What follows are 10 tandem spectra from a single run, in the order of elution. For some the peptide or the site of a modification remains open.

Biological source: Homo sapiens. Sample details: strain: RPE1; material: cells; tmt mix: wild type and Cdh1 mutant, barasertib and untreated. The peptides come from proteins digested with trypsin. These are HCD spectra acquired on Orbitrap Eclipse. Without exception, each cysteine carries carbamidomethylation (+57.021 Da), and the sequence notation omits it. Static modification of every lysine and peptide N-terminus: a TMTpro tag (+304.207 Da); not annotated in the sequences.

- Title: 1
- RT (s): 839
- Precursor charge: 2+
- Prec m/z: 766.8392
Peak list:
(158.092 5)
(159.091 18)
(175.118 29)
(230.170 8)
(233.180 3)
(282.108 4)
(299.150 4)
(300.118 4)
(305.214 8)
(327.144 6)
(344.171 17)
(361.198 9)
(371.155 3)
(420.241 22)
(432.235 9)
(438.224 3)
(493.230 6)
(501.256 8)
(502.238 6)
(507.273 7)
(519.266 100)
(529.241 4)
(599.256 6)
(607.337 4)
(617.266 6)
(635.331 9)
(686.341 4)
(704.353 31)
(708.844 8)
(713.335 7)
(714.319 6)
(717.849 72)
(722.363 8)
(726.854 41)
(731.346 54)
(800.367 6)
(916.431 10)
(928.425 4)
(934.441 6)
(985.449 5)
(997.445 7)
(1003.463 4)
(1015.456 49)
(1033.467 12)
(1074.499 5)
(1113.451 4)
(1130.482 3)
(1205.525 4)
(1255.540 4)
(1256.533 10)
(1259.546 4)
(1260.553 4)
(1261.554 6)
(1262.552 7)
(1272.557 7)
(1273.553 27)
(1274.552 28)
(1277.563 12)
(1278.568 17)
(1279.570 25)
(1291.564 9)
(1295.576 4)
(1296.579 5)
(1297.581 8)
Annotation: y1 (175.12), y2 (361.20), y3 (432.24), y4 (519.27), y6 (731.35), b1 (420.24), b2 (507.27), b3 (635.33), y1-NH3 (158.09), y2-NH3 (344.17), y4-H2O (501.26), y4-NH3 (502.24), y5-NH3 (617.27), y6-H2O (713.34), y6-NH3 (714.32), y7-H3PO4 (800.37), y8-H3PO4 (928.43), y9-H3PO4 (1015.46), b4-H3PO4 (704.35), b6-H3PO4 (916.43), b7-H3PO4 (1003.46), b8-H3PO4 (1074.50), a3 (607.34), precursor-H3PO4^2 (717.85), internal PDS-H2O (282.11), internal PDS (300.12), internal PDSA (371.16), Imm-W (159.09), intact tag (305.21)
Top hit: DSQS(ph)PDSAWR - 99%
Modified residues: phosphorylation on S4
Bond coverage: 8 of 9
Neutral mass: 1531.664 Da

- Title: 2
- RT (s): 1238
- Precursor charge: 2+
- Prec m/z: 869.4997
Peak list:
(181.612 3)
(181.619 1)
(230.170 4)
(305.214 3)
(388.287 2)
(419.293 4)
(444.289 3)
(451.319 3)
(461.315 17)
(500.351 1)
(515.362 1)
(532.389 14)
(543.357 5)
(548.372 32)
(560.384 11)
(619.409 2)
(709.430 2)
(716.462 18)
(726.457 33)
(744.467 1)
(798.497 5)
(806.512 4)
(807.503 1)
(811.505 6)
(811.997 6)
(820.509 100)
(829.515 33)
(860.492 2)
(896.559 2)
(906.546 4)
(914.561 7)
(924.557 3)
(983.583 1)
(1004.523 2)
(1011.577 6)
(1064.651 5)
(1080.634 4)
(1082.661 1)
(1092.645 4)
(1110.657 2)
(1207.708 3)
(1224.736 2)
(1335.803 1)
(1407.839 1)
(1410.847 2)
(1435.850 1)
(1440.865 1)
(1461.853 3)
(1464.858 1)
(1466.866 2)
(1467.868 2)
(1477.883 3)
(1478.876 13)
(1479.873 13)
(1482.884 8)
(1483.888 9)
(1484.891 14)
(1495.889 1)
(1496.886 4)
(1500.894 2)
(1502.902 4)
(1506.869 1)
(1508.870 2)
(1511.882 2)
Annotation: y1 (451.32), y2 (548.37), y3 (619.41), y4 (716.46), y6 (914.56), b1 (461.32), b2 (560.38), y6-H2O (896.56), y7-H3PO4 (983.58), y8-H3PO4 (1080.63), b2-NH3 (543.36), b4-H3PO4 (726.46), b6-H3PO4 (924.56), b6-H2O (1004.52), b8-H3PO4 (1092.65), a2 (532.39), precursor-H3PO4^2 (820.51), precursor-H2O^2 (860.49), intact tag (305.21)
Top hit: RVPS(ph)PTPAPK - 90%; else RVPSPT(ph)PAPK - 5%
Positional isomers that this scan does not fully resolve.
Modified residues: phosphorylation on S4
Bond coverage: 7 of 9
Neutral mass: 1736.985 Da

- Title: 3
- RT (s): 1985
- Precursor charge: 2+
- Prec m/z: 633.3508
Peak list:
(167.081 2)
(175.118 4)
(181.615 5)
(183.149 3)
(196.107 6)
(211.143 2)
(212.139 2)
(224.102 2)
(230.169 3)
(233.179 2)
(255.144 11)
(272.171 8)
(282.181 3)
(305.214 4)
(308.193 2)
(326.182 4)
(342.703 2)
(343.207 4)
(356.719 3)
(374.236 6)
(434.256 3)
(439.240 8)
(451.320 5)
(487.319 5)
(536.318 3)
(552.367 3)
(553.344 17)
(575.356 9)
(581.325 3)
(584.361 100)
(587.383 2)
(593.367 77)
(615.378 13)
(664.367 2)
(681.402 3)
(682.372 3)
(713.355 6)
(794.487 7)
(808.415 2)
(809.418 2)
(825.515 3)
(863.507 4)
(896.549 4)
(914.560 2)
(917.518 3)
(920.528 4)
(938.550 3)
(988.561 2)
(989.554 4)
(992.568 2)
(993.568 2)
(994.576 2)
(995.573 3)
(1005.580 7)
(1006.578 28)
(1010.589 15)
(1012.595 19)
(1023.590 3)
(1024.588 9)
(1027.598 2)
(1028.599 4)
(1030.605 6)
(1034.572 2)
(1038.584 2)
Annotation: y1 (175.12), y2 (272.17), y3 (343.21), y5 (553.34), y6 (681.40), y7 (794.49), b3 (713.36), y2-NH3 (255.14), y3-NH3 (326.18), y5-NH3 (536.32), b2-H3PO4 (487.32), b3-H3PO4 (615.38), b5-H3PO4 (825.52), b6-H3PO4 (896.55), precursor-H3PO4^2 (584.36), internal PL-CO (183.15), internal PL (211.14), internal PLA (282.18), intact tag (305.21)
Top hit: S(ph)LQPLAPR - 99%
Modified residues: phosphorylation on S1
Bond coverage: 6 of 7
Neutral mass: 1264.687 Da

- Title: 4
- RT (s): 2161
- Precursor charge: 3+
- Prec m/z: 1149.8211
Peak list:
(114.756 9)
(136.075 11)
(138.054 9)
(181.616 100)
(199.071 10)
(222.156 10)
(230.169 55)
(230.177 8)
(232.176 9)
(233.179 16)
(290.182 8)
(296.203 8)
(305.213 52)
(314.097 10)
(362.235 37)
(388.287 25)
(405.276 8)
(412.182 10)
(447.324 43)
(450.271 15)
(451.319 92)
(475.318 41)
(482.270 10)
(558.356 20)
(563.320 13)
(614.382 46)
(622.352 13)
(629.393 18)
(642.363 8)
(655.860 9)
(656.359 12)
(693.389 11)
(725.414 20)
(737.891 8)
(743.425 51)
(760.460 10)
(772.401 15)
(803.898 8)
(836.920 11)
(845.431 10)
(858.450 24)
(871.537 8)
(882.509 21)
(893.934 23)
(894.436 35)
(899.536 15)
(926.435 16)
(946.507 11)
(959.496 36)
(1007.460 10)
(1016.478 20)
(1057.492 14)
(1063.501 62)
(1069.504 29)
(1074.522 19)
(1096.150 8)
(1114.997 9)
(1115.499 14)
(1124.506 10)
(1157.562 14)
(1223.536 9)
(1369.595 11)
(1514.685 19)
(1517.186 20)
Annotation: y1 (451.32), y2 (614.38), y3 (743.43), y4 (858.45), y5 (959.50), y6 (1074.52), b1 (362.24), b2 (475.32), b3 (622.35), b4 (693.39), b7^2 (482.27), y3-H2O (725.41), y6-NH3 (1057.49), y7-H3PO4 (1157.56), b3-CH4SO (558.36), b4-CH4SO (629.39), b7-CH4SO (899.54), b7-NH3 (946.51), b13-H3PO4^2 (803.90), a2 (447.32), internal PEGQ (412.18), Imm-Y (136.08), intact tag (305.21)
Top hit: GLM(ox)AGGRPEGQYS(ph)EDEDT(ph)DTDEYK - 90%; else GLM(ox)AGGRPEGQY(ph)SEDEDT(ph)DTDEYK - 10%
Positional isomers that this scan does not fully resolve.
Modified residues: oxidation on M3, phosphorylation on S13 and phosphorylation on T18
Bond coverage: 11 of 23
Neutral mass: 3446.441 Da

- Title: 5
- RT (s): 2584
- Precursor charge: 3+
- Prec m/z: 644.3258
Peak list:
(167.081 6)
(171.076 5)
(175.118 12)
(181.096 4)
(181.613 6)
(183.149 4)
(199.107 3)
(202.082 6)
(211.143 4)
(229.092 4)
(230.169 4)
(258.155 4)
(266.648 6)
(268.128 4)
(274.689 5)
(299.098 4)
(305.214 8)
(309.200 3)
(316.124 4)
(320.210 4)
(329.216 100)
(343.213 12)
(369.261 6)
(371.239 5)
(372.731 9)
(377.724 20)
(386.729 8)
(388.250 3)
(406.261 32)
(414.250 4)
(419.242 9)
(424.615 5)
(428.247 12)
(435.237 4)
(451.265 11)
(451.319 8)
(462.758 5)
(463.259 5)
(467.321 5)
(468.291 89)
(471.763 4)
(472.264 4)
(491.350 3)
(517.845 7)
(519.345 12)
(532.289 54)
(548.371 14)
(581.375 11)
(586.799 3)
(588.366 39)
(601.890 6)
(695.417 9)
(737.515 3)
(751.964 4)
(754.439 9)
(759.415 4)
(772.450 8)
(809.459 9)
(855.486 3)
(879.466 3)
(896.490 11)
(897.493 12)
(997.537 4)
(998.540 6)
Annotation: y1 (175.12), y3 (435.24), y4 (532.29), y4^2 (266.65), y6 (759.42), b1 (406.26), b2 (519.35), y2-CH4SO (258.16), y3-CH4SO (371.24), y4-CH4SO (468.29), y5-CH4SO (581.38), y6-CH4SO (695.42), y7-CH4SO (809.46), y8-CH4SO (896.49), y9-CH4SO (997.54), b3-H3PO4 (588.37), b5-H3PO4 (772.45), a2 (491.35), internal SNN (316.12), intact tag (305.21), y8-CH4SO+i (897.49)
Top hit: TIS(ph)PSTSNNIPLM(ox)R - 98%
Modified residues: phosphorylation on S3 and oxidation on M13
Bond coverage: 6 of 13
Neutral mass: 1929.956 Da

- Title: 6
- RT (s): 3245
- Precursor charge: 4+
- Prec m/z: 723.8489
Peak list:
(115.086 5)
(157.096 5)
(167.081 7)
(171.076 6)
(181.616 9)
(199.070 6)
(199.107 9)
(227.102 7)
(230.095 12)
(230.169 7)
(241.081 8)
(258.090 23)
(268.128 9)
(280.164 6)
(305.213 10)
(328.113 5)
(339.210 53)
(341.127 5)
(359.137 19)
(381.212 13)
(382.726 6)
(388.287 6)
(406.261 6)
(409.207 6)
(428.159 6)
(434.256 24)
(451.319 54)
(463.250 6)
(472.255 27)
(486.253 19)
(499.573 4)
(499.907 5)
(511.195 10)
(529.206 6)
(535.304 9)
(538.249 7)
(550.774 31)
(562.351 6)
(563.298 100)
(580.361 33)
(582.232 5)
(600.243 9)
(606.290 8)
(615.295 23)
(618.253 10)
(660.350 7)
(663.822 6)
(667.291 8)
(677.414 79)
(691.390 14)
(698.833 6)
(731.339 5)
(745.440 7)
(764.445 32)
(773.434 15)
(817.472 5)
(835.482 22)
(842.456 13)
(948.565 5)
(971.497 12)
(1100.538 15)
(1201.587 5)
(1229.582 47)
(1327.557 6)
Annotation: y1 (451.32), y2 (580.36), y3 (677.41), y3^2 (339.21), y4 (764.45), y4^2 (382.73), y5 (835.48), y6 (948.57), b1 (434.26), b2 (563.30), b3 (660.35), b4 (773.43), b8 (1327.56), y2-H2O (562.35), y5-H2O (817.47), b5-H3PO4 (842.46), b6-H3PO4 (971.50), b7-H3PO4 (1100.54), b8-H3PO4 (1229.58), a1 (406.26), a2 (535.30), a4 (745.44), internal EP-CO (199.11), internal EP (227.10), internal PC-CO (230.10), internal PC (258.09), internal PCT-H2O (341.13), internal PCT (359.14), internal PCTSTA (618.25), intact tag (305.21)
Top hit: EEPLS(ph)EEEPCTSTAIASPEK - 99%
Modified residues: phosphorylation on S5
Bond coverage: 11 of 19
Neutral mass: 2891.366 Da

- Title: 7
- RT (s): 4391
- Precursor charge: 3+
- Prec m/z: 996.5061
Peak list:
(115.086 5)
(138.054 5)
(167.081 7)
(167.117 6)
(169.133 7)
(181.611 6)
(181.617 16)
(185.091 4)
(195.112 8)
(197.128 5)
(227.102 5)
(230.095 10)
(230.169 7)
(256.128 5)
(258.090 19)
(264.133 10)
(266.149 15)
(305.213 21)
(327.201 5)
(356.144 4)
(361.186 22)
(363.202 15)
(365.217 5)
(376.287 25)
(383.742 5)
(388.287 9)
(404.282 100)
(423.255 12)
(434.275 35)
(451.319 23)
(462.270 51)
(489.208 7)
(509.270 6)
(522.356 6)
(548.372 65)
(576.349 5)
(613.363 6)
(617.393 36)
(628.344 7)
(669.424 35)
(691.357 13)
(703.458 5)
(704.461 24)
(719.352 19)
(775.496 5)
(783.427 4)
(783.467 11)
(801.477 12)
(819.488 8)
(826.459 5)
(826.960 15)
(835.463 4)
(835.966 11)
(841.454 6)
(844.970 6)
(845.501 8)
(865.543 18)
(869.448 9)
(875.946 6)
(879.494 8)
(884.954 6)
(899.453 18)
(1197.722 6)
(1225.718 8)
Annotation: y1 (451.32), y2 (548.37), y5 (899.45), b1 (404.28), b4 (669.42), b6 (865.54), y3-H3PO4 (617.39), y5-H3PO4 (801.48), a1 (376.29), internal PSA (256.13), internal PPA (266.15), internal PPAP (363.20), internal PAPV (365.22), internal PPAPV (462.27), internal PGPSAV (509.27), intact tag (305.21)
Top hit: VPPAPVPCPPPS(ph)PGPSAVPSS(ph)PK - 50%; else VPPAPVPCPPPSPGPS(ph)AVPSS(ph)PK - 40%
Positional isomers that this scan does not fully resolve.
Neutral mass: 2986.496 Da

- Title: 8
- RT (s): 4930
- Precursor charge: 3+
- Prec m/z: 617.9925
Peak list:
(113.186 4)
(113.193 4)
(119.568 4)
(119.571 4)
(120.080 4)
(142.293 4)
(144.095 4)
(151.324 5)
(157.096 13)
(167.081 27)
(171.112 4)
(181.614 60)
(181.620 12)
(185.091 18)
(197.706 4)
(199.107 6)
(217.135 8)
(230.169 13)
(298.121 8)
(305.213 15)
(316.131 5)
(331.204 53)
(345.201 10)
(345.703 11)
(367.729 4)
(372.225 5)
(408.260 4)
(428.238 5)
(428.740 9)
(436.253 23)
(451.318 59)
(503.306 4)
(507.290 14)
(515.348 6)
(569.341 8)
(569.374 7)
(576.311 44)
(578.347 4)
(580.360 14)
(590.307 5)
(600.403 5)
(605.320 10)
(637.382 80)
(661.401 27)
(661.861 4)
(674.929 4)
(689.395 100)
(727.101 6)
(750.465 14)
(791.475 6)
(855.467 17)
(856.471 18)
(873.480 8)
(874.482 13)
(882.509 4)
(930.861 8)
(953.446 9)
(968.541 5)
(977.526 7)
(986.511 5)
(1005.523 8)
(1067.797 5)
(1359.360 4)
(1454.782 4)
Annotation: y1 (451.32), y2 (580.36), y3 (637.38), y4 (750.47), y6 (968.54), b1 (436.25), b2 (507.29), b3-H3PO4 (576.31), b4-H3PO4 (689.40), b6-H3PO4 (873.48), b6-H2O (953.45), a1 (408.26), internal PS-CO (157.10), internal PS-H2O (167.08), internal IG (171.11), internal PS (185.09), internal PSM-H2O (298.12), internal PSM (316.13), intact tag (305.21)
Top hit: MAS(ph)IPSMIGEK - 99%
Modified residues: phosphorylation on S3
Bond coverage: 7 of 10
Neutral mass: 1850.956 Da

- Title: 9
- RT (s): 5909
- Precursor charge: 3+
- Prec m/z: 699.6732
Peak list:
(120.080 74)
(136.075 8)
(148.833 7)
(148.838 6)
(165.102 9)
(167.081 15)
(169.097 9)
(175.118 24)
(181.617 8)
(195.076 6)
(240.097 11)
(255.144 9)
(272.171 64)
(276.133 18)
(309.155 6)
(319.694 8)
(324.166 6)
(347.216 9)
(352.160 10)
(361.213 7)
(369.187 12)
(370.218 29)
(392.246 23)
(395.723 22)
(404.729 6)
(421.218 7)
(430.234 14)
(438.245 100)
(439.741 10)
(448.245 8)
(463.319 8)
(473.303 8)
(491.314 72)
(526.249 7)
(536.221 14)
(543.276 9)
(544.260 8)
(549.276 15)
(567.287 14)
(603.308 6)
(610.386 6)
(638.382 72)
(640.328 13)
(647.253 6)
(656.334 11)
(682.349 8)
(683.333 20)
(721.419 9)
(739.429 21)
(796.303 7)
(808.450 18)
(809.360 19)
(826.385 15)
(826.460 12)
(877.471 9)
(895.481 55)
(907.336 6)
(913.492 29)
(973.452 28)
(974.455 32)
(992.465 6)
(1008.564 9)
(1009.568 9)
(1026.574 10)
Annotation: y1 (175.12), y2 (272.17), y4 (536.22), y6 (796.30), b1 (392.25), b2 (491.31), b3 (638.38), b4 (739.43), b5 (826.46), b6 (913.49), b7 (1026.57), y2-NH3 (255.14), y4-H3PO4 (438.25), y5-H3PO4 (567.29), y5-H2O (647.25), y7-H3PO4 (826.39), y7-NH3 (907.34), y8-H3PO4 (973.45), b2-H2O (473.30), b4-H2O (721.42), b5-H2O (808.45), b6-H2O (895.48), b7-H2O (1008.56), a2 (463.32), a3 (610.39), internal FQ (276.13), Imm-F (120.08), y8-H3PO4+i (974.46), b7-H2O+i (1009.57)
Top hit: SVFTSSLFQMEPS(ph)PR - 99%
Modified residues: phosphorylation on S13
Bond coverage: 11 of 14
Neutral mass: 2095.998 Da

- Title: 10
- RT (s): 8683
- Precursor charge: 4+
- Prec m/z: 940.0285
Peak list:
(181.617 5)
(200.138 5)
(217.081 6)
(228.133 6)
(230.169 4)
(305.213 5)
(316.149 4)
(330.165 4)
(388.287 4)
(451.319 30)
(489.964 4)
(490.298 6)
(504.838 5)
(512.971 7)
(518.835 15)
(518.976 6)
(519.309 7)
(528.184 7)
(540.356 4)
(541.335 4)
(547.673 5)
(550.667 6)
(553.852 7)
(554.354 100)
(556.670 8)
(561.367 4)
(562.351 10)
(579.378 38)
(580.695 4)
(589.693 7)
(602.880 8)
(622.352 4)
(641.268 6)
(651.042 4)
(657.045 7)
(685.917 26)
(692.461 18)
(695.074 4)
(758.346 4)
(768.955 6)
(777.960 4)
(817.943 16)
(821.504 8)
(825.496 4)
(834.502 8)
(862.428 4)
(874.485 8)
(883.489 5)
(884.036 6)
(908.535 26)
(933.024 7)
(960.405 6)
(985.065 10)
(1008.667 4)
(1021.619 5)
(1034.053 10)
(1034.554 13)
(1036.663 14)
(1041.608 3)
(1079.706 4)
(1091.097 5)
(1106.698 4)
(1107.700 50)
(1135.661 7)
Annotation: y1 (451.32), y2 (579.38), y3 (692.46), y4 (821.50), y5 (908.54), y6 (1021.62), y7 (1135.66), b4 (1036.66), b4^2 (518.84), b5 (1107.70), b5^2 (554.35), b6^2 (602.88), b11^2 (883.49), b12^2 (933.02), b14^2 (1034.05), y2-H2O (561.37), y2-NH3 (562.35), b8-H3PO4^2 (685.92), b10-H3PO4^2 (777.96), b10-H2O^2 (817.94), b11-H3PO4^2 (834.50), b11-H2O^2 (874.49), b12-H3PO4^2 (884.04), b14-H3PO4^2 (985.07), b15-H3PO4^2 (1041.61), a4 (1008.67), a5 (1079.71), internal LN-CO (200.14), internal SE (217.08), internal LN (228.13), internal SDL (316.15), internal LSE (330.17), intact tag (305.21), b14^2+i (1034.55)
Top hit: KEGLAPPS(ph)PSLVSDLLSELNISEIQK - 98%
Modified residues: phosphorylation on S8
Bond coverage: 13 of 25
Neutral mass: 3756.085 Da